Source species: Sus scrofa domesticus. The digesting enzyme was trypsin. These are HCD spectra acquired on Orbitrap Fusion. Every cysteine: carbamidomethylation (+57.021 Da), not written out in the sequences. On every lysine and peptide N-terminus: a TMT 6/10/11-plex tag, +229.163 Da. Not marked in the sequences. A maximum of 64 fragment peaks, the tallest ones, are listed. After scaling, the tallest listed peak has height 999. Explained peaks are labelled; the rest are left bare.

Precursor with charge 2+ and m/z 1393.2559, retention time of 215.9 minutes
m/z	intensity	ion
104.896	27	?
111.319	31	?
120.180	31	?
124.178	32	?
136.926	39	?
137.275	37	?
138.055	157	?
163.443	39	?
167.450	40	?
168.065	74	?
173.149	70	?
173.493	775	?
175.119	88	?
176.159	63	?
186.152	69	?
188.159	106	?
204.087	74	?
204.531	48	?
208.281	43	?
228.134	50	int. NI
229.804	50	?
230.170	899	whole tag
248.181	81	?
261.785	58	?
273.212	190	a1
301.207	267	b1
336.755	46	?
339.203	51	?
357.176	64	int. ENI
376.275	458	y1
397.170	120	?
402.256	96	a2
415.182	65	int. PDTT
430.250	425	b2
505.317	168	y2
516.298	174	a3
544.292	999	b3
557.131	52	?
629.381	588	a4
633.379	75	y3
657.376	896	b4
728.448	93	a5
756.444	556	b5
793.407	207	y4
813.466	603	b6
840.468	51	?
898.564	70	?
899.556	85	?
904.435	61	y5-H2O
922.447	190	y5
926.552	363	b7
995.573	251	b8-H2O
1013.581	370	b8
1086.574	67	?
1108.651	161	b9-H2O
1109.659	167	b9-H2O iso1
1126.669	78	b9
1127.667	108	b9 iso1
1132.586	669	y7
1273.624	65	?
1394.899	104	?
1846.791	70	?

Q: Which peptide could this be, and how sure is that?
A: AENIVGLSLPDTTIPIECQEK
Probability correct: 99%